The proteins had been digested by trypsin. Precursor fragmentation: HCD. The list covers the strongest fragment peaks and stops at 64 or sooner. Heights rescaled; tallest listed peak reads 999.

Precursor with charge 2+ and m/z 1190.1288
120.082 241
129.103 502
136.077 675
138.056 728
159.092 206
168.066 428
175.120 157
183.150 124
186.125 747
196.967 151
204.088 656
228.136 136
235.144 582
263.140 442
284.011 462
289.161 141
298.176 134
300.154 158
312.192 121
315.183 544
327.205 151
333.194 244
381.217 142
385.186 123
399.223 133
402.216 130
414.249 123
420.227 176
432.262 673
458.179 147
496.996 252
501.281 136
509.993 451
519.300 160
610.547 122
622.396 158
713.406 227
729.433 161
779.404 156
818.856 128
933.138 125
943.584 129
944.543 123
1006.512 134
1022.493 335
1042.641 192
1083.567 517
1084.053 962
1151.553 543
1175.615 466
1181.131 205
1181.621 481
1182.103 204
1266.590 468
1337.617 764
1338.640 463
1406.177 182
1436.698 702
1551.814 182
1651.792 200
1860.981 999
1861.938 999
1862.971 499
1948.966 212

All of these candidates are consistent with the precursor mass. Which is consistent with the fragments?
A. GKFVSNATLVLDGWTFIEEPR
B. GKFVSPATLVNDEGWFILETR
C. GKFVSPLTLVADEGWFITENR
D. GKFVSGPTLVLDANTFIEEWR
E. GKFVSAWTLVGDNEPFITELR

C - GKFVSPLTLVADEGWFITENR. b and y ion matches: 6 for A, 7 for B, 15 for C, 6 for D and 7 for E.

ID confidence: almost certain
Ions assigned:
175.12 y1 +R
289.16 y2 +N
779.40 y6
1022.49 y8 +GW
1151.55 y9 +E
1266.59 y10 +D
1337.62 y11 +A
1436.70 y12 +V
186.13 b2 +GK
333.19 b3 +F
432.26 b4 +V
519.30 b5 +S
729.43 b7 +PL
943.58 b9 +TL
1042.64 b10 +V
1860.98 b17
315.18 b3-H2O
414.25 b4-H2O
501.28 b5-H2O
1181.13 p-H2O^2
1181.62 p-NH3^2
298.18 int SPL
312.19 int PLT
399.22 int SPLT
120.08 F immonium
159.09 W immonium